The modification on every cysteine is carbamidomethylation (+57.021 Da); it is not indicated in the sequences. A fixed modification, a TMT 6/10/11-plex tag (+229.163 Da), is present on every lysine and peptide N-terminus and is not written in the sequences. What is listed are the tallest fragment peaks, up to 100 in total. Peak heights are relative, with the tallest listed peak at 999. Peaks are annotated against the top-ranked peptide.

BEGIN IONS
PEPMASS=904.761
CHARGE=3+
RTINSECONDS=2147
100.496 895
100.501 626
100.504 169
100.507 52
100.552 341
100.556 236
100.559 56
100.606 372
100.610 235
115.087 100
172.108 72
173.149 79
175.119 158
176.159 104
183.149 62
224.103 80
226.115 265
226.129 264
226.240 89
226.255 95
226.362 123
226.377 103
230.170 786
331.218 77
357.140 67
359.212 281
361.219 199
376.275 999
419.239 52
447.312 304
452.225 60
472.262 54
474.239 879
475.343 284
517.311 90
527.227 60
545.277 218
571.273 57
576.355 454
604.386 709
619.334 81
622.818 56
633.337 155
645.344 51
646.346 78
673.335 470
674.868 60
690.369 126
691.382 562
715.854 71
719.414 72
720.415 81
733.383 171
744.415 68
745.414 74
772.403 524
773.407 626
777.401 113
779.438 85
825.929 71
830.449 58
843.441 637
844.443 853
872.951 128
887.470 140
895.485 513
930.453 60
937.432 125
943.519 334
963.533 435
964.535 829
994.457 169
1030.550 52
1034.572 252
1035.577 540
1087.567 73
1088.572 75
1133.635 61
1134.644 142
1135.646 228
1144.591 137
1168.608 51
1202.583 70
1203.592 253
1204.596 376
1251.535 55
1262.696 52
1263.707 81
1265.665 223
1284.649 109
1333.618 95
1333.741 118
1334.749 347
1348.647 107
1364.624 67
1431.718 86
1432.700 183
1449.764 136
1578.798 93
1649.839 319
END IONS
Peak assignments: 175.12 = y1 +R, 361.22 = y3 +SV, 517.31 = y5 +GV, 646.35 = y6 +E, 733.38 = y7 +S, 943.52 = y9 +PI, 472.26 = y9^2+, 1030.55 = y10 +S, 1087.57 = y11 +G, 1144.59 = y12 +G, 1348.65 = y14 +GM(ox), 619.33 = b3 +M(ox)LE, 690.37 = b4 +A, 777.40 = b5 +S, 937.43 = b6 +C, 994.46 = b7 +G, 1251.54 = b9 +PC, 1364.62 = b10 +I, 172.11 = y3-H2O^2+, 1284.65 = y14-CH4SO, 930.45 = b7-CH4SO, 230.17 = tag ion, 1088.57 = y11 isotope
Best candidate: M(ox)LEASCGPCIGM(ox)GGSPISEGVSVR
Conf.: 0.90
Calculated monoisotopic mass: 2711.2590 Da
Explained intensity: 15%
Measured neutral mass: 2711.261 Da
Order not shown by the fragments: M1-E3, P8-C9, G11-M12, P16-I17, G20-V21, S22-V23
Probable second peptide in the scan: EDAQVAPFDEVK, charge 2, m/z 903.49; its peaks: 376.28 = y1, 474.24 = b2, 475.34 = y2, 545.28 = b3, 604.39 = y3, 673.34 = b4, 719.41 = y4, 772.40 = b5, 843.44 = b6, 963.53 = y6, 1034.57 = y7, 1133.64 = y8, 1202.58 = b9

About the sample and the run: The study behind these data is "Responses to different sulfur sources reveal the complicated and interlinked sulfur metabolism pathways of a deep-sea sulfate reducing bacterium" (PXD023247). Sample source (organism): Oceanidesulfovibrio marinus. Recorded for this sample: run type: fraction series; strain: CS1; material: cells. Peptides were produced with trypsin as the protease. Recorded with HCD fragmentation (instrument: Q Exactive Plus).